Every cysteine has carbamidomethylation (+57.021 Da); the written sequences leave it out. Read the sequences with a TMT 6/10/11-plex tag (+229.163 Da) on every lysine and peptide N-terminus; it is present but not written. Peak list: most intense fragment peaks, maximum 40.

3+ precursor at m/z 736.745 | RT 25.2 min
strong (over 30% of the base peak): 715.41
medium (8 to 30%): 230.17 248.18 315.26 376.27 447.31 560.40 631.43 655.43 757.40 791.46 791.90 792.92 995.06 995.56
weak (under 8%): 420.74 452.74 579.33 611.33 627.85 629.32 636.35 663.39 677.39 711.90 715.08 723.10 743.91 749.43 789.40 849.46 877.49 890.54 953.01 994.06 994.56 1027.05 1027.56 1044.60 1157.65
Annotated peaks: cleaved tag at 230.17 | a1 at 315.26 | y1 at 376.27 | y2 at 447.31 | b5^2+ at 452.74 | y3 at 560.40 | b8^2+ at 611.33 | y4 at 631.43 | parent-CH4SO^3+ at 715.41 | b11^2+ at 789.40 | y5 at 791.46 | y6 at 890.54 | y8 at 1044.60 | b8-CH4SO at 1157.65
Assignment: IM[+15.9949]REEIFGPVCAIAK, very high
Calculated mass: 2207.2212 Da
Cleavages seen: 9 of 14
Protein: aldehyde dehydrogenase (NAD(+)) (CTHT_0006570, G0RYG1)
Protein's organism: Chaetomium thermophilum
Stretches of unproven order: I1-E5, I6-F7

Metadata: Sample origin: Thermochaetoides thermophila. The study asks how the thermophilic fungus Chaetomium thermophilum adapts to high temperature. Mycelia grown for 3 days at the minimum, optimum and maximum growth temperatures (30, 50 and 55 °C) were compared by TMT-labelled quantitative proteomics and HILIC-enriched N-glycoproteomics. Sample conditions: strain: CGMCC 3.17990; material: mycelium; medium: CCM medium; time: 3 days growth; temperature: 30, 50 and 55 °C mixed in one TMT set; fraction: 18. Proteolysis: trypsin. Run on Q Exactive Plus, fragmented with HCD.